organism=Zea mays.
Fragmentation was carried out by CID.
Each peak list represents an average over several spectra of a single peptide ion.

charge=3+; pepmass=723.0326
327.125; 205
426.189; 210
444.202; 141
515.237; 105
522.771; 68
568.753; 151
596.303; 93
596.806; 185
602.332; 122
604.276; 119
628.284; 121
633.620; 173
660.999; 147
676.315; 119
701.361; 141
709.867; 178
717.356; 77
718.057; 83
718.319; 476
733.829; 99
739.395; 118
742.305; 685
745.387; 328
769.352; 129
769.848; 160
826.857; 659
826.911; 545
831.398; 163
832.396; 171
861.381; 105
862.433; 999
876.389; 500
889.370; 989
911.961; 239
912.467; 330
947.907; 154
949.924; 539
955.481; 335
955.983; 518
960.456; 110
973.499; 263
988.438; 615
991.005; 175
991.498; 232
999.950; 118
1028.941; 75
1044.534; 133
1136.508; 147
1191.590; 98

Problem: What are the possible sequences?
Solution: DAASVAYAQVFAPHHGWAIR
Chance of being right: 99%

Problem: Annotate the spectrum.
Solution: {"b4-H2O": 327.125, "b5-H2O": 426.189, "b5": 444.202, "b6": 515.237, "y9²⁺": 522.771, "y10²⁺": 596.303, "y5": 602.332, "y18³⁺": 660.999, "y12-NH3²⁺": 701.361, "y12²⁺": 709.867, "y6": 739.395, "y13²⁺": 745.387, "y14²⁺": 826.911, "y15²⁺": 862.433, "y16²⁺": 911.961, "y16²⁺ isotope": 912.467, "y17²⁺": 955.481, "y17²⁺ isotope": 955.983, "y8": 973.499, "y18²⁺": 991.005, "y18²⁺ isotope": 991.498, "y9": 1044.534, "y10": 1191.590}